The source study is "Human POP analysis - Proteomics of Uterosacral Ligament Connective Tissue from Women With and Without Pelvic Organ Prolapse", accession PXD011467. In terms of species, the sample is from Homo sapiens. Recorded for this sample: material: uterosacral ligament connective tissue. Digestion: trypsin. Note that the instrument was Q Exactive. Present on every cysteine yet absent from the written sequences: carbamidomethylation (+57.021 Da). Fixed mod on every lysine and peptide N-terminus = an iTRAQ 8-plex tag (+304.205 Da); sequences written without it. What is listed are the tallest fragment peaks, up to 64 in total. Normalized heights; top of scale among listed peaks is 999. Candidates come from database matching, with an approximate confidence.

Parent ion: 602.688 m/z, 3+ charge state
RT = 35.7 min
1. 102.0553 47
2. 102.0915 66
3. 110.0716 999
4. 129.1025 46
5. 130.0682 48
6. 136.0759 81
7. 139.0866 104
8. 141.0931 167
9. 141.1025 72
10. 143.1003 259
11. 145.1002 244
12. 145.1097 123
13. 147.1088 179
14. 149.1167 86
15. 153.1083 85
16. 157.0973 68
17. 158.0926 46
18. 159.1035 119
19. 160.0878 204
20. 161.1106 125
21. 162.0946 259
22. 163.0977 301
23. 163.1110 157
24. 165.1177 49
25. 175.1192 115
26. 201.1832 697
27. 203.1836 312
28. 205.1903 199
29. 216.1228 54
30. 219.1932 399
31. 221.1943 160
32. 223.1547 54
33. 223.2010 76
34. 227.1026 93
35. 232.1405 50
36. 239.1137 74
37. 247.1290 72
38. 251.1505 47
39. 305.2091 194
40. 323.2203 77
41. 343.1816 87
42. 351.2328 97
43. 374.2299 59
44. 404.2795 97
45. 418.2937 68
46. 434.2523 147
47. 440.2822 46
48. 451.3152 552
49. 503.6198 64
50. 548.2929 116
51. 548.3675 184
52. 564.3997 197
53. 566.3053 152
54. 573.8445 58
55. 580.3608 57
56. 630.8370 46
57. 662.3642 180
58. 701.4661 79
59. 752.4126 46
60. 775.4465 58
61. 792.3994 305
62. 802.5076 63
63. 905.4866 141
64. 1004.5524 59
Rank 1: SSSPELVTHLK
Certainty: very strong
Mods: only the fixed ones
Formula: C66[13C]14H136N20[15N]2O24
Calculated monoisotopic mass: 1805.0508 Da
Matched intensity: 31%
Cleavages seen: 7 of 10
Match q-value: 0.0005
Protein match: Rho GTPase-activating protein 1 (ARHGAP1, Q07960)
Location: 49-59
Species: Homo sapiens
Measured neutral mass: 1805.042 Da
Order not fixed by the main ion series: S1-S3, P4-E5
Peak labels:
1. 102.0553 47 imm E
2. 102.0915 66 n/a
3. 110.0716 999 imm H
4. 129.1025 46 n/a
5. 130.0682 48 n/a
6. 136.0759 81 n/a
7. 139.0866 104 n/a
8. 141.0931 167 n/a
9. 141.1025 72 n/a
10. 143.1003 259 n/a
11. 145.1002 244 n/a
12. 145.1097 123 n/a
13. 147.1088 179 n/a
14. 149.1167 86 n/a
15. 153.1083 85 n/a
16. 157.0973 68 n/a
17. 158.0926 46 n/a
18. 159.1035 119 n/a
19. 160.0878 204 n/a
20. 161.1106 125 n/a
21. 162.0946 259 n/a
22. 163.0977 301 n/a
23. 163.1110 157 n/a
24. 165.1177 49 n/a
25. 175.1192 115 n/a
26. 201.1832 697 n/a
27. 203.1836 312 n/a
28. 205.1903 199 n/a
29. 216.1228 54 n/a
30. 219.1932 399 n/a
31. 221.1943 160 n/a
32. 223.1547 54 n/a
33. 223.2010 76 n/a
34. 227.1026 93 n/a
35. 232.1405 50 n/a
36. 239.1137 74 n/a
37. 247.1290 72 n/a
38. 251.1505 47 n/a
39. 305.2091 194 intact tag
40. 323.2203 77 n/a
41. 343.1816 87 n/a
42. 351.2328 97 y(3)²⁺
43. 374.2299 59 n/a
44. 404.2795 97 n/a
45. 418.2937 68 n/a
46. 434.2523 147 n/a
47. 440.2822 46 n/a
48. 451.3152 552 y(1)
49. 503.6198 64 n/a
50. 548.2929 116 b(3)-H2O
51. 548.3675 184 n/a
52. 564.3997 197 y(2)
53. 566.3053 152 b(3)
54. 573.8445 58 n/a
55. 580.3608 57 n/a
56. 630.8370 46 n/a
57. 662.3642 180 n/a
58. 701.4661 79 y(3)
59. 752.4126 46 n/a
60. 775.4465 58 n/a
61. 792.3994 305 b(5)
62. 802.5076 63 y(4)
63. 905.4866 141 b(6)
64. 1004.5524 59 b(7)